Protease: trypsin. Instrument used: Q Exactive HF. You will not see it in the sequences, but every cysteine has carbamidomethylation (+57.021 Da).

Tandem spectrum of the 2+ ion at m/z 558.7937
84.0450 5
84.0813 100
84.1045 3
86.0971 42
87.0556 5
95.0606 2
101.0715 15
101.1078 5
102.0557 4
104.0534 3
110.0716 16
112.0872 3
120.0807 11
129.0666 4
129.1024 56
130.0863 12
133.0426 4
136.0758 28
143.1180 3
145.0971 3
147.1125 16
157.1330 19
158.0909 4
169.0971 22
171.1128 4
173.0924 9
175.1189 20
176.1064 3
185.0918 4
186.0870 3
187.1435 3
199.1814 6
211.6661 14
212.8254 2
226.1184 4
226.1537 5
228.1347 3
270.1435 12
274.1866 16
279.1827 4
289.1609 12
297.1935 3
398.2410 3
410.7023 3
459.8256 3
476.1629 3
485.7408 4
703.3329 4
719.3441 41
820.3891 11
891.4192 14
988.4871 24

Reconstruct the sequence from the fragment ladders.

Precursor neutral mass is 1115.573 Da (m/z 558.7937, charge state 2+).

y-ion series, C-terminus onward, starting at 19.018 (water plus a proton):
y1 175.1189: +156.1011 = R
y2 289.1609: +114.0420 = N
y 719.3441: +430.1832 = a gap of unknown composition
y 820.3891: +101.0450 = T
y 891.4192: +71.0301 = A
y 988.4871: +97.0679 = P
Spacing between the final y ion and MH+: 128.09 = K

The b series is read from the N-terminus and starts from a proton (1.007):
b2 226.1537: +225.1464 = possibly K + P (order not shown)
b3 297.1935: +71.0398 = A
b4 398.2410: +101.0475 = T

From these steps alone: KPAT<gap 430.1832>NR.

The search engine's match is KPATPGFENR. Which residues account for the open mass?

PGFE accounts for the 430.1832 gap (calc. 430.185).
Calculated mass 1115.572 Da; observed 1115.573 Da.

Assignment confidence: 0.99
Assignments:
- immonium E-H2O, 84.0450
- immonium K-NH3, 84.0813
- immonium N, 87.0556
- a1, 101.1078
- immonium E, 102.0557
- immonium R-NH3, 112.0872
- immonium F, 120.0807
- y1-NH3, 158.0909
- y1, 175.1189
- b2, 226.1537
- internal-PAT, 270.1435
- b3-H2O, 279.1827
- y2, 289.1609
- b3, 297.1935
- b4, 398.2410
- y7++, 410.7023
- y9-H2O++, 485.7408
- y6, 719.3441
- y7, 820.3891
- y8, 891.4192
- y9, 988.4871